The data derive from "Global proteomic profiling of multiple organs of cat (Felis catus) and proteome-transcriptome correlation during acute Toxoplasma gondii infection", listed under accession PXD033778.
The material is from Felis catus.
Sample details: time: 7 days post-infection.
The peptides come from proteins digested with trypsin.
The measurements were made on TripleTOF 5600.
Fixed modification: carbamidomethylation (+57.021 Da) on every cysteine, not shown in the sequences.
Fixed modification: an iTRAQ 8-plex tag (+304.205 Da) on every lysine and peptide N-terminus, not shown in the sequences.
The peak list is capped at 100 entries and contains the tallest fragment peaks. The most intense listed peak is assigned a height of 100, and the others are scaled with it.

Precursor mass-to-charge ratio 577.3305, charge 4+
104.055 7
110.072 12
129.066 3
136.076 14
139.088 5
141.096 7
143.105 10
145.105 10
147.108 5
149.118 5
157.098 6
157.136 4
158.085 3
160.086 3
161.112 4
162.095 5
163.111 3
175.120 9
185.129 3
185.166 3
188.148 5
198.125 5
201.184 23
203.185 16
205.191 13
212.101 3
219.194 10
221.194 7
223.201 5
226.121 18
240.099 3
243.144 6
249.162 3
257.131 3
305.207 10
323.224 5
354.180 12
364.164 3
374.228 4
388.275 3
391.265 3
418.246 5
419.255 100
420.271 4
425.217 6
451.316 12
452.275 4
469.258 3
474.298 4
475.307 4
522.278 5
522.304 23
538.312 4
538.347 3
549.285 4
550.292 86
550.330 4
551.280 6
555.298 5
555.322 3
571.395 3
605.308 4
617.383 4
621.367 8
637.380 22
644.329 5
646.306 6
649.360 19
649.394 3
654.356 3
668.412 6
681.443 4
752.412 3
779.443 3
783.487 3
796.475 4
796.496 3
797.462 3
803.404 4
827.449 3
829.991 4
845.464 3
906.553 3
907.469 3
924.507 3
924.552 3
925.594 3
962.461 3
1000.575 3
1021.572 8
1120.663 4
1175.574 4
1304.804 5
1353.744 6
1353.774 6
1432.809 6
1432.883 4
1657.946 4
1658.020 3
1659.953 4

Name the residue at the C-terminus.
That is lysine (K).

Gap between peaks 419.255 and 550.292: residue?
The distance between the peaks is 131.037, which fits the residue mass of methionine (M), 131.040.

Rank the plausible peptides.
NMVPQQALVVREGEK (0.99)

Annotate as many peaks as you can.
104.055 immonium M; 374.228 y7 3+; 391.265 a1; 419.255 b1; 451.316 y1; 522.304 a2; 550.292 b2; 617.383 y8 2+; 621.367 a3; 637.380 y3; 649.360 b3; 1120.663 y7; 1304.804 y9; 1657.946 y12

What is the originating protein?
Sodium/potassium-transporting ATPase subunit alpha (ATP1A2, A0ABI7WVX8), residues 161 to 175.